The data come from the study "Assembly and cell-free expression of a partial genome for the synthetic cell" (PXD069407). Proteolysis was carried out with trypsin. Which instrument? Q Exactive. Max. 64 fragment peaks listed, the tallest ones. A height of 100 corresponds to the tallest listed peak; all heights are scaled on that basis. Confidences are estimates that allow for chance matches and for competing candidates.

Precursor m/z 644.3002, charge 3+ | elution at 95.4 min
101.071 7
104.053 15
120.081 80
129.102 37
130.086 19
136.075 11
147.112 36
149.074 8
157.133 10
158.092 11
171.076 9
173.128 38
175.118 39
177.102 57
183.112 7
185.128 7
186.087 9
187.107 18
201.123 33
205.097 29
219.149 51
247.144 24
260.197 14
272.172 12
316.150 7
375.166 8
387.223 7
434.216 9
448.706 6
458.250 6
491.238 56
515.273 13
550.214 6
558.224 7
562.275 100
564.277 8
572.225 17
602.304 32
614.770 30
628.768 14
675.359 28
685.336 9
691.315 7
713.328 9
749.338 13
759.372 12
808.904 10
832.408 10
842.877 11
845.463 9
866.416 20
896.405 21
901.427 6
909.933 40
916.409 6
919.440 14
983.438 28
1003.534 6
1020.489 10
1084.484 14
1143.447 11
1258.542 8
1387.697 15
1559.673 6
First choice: VFMQPASEGTGIIAGGAMR with a calcium ion in place of two protons (+37.947 Da); the site is not settled (prob. 90%)
Observed mass: 1929.879 Da
Fragment matches: imm(Q) 101.07; imm(M) 104.05; imm(F) 120.08; y1-NH3 158.09; y1 175.12; int. AGG 186.09; a2 219.15; b2 247.14; y4 434.22; y5 491.24; y6 562.28; y7 675.36; y15^2 713.33; y17^2 842.88; y9 845.46; y18^2 916.41; y11 1003.53; b11 1143.45